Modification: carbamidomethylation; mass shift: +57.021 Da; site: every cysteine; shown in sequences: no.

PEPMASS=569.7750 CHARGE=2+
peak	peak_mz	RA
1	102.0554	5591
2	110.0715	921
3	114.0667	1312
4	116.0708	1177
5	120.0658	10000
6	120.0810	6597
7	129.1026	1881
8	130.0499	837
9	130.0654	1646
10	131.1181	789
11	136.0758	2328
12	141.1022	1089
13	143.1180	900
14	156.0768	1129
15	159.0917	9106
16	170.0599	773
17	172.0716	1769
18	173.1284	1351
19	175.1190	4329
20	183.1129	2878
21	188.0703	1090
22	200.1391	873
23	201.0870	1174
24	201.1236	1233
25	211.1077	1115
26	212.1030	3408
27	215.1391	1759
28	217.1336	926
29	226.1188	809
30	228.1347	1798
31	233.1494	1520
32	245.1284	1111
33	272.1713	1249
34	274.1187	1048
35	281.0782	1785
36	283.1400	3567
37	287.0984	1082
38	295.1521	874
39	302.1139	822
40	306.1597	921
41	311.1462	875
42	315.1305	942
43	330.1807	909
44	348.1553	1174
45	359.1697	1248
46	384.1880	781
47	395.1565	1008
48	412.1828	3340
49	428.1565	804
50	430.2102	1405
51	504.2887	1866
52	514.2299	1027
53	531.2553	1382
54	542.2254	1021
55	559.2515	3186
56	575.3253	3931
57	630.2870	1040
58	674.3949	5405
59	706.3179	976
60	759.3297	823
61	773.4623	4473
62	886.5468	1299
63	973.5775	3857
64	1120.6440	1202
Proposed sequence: FPNAEFAEIT 99%
Chemical formula: C53H75N11O17
Intensity explained: 36%
Cleavages seen: 7 of 9
Taxon: Rattus norvegicus
Peptide ends: one end was not made by the enzyme
Stretches of unproven order: F1-P2, A7-E8
Annotation:
y1-H2O 102.0554
y1 120.0658
imm. F 120.0810
y2-H2O 215.1391
a2 217.1336
y2 233.1494
b2 245.1284
internal PNA 283.1400
internal NAE 315.1305
internal AEF 348.1553
b3 359.1697
internal PNAE 412.1828
b4 430.2102
a5 531.2553
b5-NH3 542.2254
b5 559.2515
internal PNAEFA 630.2870
b6 706.3179

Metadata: Species: Rattus norvegicus. Experimental condition: method: nanoLC-MS/MS, data-dependent acquisition, label-free. The enzyme used for digestion was trypsin.